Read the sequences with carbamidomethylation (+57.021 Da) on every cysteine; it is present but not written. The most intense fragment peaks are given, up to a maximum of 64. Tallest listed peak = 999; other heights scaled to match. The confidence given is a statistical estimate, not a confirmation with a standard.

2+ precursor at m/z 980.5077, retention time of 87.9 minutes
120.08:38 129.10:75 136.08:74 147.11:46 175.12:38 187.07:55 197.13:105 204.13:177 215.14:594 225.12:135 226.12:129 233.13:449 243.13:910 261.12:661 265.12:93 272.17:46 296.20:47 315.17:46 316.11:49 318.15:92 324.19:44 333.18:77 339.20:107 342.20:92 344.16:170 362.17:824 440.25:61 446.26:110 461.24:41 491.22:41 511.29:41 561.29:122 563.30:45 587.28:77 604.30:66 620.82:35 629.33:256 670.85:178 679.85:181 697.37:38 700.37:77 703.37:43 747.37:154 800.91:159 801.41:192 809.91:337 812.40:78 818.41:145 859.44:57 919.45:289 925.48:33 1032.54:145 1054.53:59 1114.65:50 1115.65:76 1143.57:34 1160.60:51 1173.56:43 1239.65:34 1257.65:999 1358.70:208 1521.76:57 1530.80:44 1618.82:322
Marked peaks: [(147.11, "y(1)+ +K"), (204.13, "y(2)+ +G"), (333.18, "y(3)+ +E"), (446.26, "y(4)+ +L"), (561.29, "y(5)+ +D"), (747.37, "y(6)+ +W"), (818.41, "y(7)+ +A"), (919.45, "y(8)+ +T"), (1032.54, "y(9)+ +I"), (1160.60, "y(10)+ +Q"), (1257.65, "y(11)+ +P"), (629.33, "y(11)++"), (1358.70, "y(12)+ +T"), (679.85, "y(12)++"), (1521.76, "y(13)+ +Y"), (1618.82, "y(14)+ +P"), (809.91, "y(14)++"), (859.44, "y(15)++ +V"), (243.13, "b(2)+ +EL"), (342.20, "b(3)+ +V"), (703.37, "b(6)+ +PYT"), (129.10, "y(1)-H2O+"), (315.17, "y(3)-H2O+"), (1143.57, "y(10)-NH3+"), (1239.65, "y(11)-H2O+"), (620.82, "y(11)-NH3++"), (670.85, "y(12)-H2O++"), (800.91, "y(14)-H2O++"), (225.12, "b(2)-H2O+"), (324.19, "b(3)-H2O+"), (215.14, "a(2)+"), (187.07, "internal EG"), (197.13, "internal VP"), (226.12, "internal PQ"), (233.13, "internal PY-CO"), (261.12, "internal PY"), (265.12, "internal YT"), (339.20, "internal PQI"), (344.16, "internal PYT-H2O"), (362.17, "internal PYT"), (440.25, "internal TPQI"), (461.24, "internal VPYT"), (511.29, "internal PQITA"), (587.28, "internal PYTPQ"), (697.37, "internal PQITAW"), (700.37, "internal PYTPQI"), (136.08, "Y immonium"), (801.41, "y(14)-H2O++ isotope")]
Call: ELVPYTPQITAWDLEGK, 99%
Modified residues: none; Backbone bonds with an ion: 15 of 16; Source protein: Uroplakin-3b (UPK3B, Q9BT76); Location: 84-100; Taxon: Homo sapiens; Order not shown by the fragments: E1-L2

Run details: Origin (species): Homo sapiens. The sample: material: bladder tissue; method: LC-MS/MS, Q Exactive HF. For these spectra the fragmentation method was HCD.